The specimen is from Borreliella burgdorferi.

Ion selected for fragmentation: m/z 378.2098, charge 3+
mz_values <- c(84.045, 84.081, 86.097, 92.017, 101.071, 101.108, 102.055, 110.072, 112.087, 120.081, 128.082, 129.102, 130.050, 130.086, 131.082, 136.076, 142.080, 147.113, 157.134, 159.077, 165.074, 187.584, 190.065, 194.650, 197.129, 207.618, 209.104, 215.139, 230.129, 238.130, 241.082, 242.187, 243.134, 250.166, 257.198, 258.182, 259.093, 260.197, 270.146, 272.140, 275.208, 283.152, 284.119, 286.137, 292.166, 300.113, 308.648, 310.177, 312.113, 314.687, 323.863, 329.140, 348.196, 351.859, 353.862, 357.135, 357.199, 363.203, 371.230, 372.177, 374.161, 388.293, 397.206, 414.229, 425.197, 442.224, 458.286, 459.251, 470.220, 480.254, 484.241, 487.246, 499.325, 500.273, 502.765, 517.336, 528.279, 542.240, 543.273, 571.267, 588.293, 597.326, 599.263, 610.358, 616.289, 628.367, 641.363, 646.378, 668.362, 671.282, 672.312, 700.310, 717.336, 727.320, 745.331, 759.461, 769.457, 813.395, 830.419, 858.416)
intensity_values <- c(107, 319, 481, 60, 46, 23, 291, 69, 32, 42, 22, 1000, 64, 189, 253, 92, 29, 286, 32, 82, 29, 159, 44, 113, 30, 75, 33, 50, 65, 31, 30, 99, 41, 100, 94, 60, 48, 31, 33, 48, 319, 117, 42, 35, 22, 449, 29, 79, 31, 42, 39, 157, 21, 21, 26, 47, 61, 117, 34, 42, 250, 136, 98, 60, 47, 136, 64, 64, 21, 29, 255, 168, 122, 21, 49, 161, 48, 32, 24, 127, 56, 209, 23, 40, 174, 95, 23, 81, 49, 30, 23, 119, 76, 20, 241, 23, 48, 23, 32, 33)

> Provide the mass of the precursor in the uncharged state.
1131.608 Da = 3 × (m/z − 1.00728).

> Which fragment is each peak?
147.113 (y1 +K), 502.765 (y9(2+)), 257.198 (b2 +KK), 129.102 (b2(2+)), 499.325 (b4 +EI), 250.166 (b4(2+)), 628.367 (b5 +E), 314.687 (b5(2+)), 830.419 (b7 +N[Deamidated]S), 130.086 (y1-17), 616.289 (y6-18), 308.648 (y6-18(2+)), 858.416 (y8-18), 610.358 (b5-18), 813.395 (b7-17), 101.108 (a1), 371.230 (internal KEI), 372.177 (internal EIE), 500.273 (internal KEIE), 84.045 (E-18 immonium), 84.081 (K-17 immonium), 86.097 (L/I immonium), 102.055 (E immonium)

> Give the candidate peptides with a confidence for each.
KKEIEN[Deamidated]SGVK [probable]